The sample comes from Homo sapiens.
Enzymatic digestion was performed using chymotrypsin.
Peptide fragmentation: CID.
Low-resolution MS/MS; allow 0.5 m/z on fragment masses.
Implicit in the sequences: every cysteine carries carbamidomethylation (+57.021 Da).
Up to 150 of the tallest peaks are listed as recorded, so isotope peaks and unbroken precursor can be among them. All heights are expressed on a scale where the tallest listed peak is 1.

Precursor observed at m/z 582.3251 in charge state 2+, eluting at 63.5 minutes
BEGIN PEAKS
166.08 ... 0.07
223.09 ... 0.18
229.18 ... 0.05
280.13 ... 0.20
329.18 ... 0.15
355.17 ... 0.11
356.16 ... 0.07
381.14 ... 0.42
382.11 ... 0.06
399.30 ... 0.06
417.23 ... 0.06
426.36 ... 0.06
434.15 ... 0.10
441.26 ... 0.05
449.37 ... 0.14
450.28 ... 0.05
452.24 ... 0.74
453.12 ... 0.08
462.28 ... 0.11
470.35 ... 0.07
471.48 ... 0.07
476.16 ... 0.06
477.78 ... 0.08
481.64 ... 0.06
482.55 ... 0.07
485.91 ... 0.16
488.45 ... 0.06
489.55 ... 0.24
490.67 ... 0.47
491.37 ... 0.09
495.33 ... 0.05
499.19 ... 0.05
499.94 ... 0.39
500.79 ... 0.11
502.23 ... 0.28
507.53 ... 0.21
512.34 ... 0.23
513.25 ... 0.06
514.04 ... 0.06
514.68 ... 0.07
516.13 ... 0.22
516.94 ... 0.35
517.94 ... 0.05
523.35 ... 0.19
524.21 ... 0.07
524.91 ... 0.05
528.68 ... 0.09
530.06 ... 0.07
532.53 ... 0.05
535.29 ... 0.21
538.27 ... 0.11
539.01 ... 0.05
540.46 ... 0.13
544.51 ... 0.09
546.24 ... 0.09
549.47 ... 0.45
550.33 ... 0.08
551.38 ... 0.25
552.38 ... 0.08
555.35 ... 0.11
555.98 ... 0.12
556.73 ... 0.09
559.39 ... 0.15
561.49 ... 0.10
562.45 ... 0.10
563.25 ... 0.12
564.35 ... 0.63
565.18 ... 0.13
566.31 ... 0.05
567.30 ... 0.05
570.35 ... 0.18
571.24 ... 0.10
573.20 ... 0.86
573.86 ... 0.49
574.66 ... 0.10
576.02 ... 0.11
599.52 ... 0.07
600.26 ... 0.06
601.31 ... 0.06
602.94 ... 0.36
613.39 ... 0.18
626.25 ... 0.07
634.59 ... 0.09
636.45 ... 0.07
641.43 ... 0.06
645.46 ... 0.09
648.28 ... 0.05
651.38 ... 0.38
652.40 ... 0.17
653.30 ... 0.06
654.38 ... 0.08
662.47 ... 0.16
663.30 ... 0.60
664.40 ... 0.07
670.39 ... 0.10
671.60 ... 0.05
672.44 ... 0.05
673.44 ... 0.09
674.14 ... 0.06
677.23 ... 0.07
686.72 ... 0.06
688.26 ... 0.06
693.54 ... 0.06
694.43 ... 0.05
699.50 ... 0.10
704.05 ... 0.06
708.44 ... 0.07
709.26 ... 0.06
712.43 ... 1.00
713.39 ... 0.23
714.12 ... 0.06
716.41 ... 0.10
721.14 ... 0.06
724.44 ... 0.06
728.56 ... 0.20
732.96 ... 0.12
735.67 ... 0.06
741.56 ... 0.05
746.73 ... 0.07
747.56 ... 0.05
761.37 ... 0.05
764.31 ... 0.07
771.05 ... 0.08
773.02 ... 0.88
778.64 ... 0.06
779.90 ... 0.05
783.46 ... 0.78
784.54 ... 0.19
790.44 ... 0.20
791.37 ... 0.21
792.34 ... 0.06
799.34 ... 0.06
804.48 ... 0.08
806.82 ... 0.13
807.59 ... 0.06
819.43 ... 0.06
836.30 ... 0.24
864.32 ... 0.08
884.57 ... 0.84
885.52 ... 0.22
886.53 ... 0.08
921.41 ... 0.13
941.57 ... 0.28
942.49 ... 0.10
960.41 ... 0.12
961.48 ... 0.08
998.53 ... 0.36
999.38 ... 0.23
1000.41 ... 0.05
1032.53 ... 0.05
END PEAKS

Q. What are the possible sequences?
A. LREITVATGGF
Match probability: 99%
Not ruled out: none found

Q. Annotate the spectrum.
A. [(166.08, "y1"), (223.09, "y2"), (280.13, "y3"), (381.14, "y4"), (452.24, "y5"), (551.38, "y6"), (652.40, "y7"), (399.30, "b3"), (512.34, "b4"), (613.39, "b5"), (712.43, "b6"), (783.46, "b7"), (884.57, "b8"), (941.57, "b9"), (998.53, "b10"), (499.94, "b10++"), (1032.53, "y10-H2O"), (495.33, "b4-NH3"), (573.20, "p-H2O++"), (382.11, "y4 isotope"), (453.12, "y5 isotope"), (513.25, "b4 isotope"), (552.38, "y6 isotope"), (653.30, "y7 isotope"), (713.39, "b6 isotope"), (784.54, "b7 isotope"), (885.52, "b8 isotope"), (942.49, "b9 isotope"), (999.38, "b10 isotope")]

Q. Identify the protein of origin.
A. Plexin domain-containing protein 2 (PLXDC2, Q6UX71), residues 172 to 182.

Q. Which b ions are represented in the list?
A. b3, b4, b5, b6, b7, b8, b9 and b10.

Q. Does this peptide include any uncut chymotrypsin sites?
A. The chain stayed uncut after L1, which makes 1.

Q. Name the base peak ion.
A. m/z 712.43: b6, the first 6 residues (LREITV), charge 1+.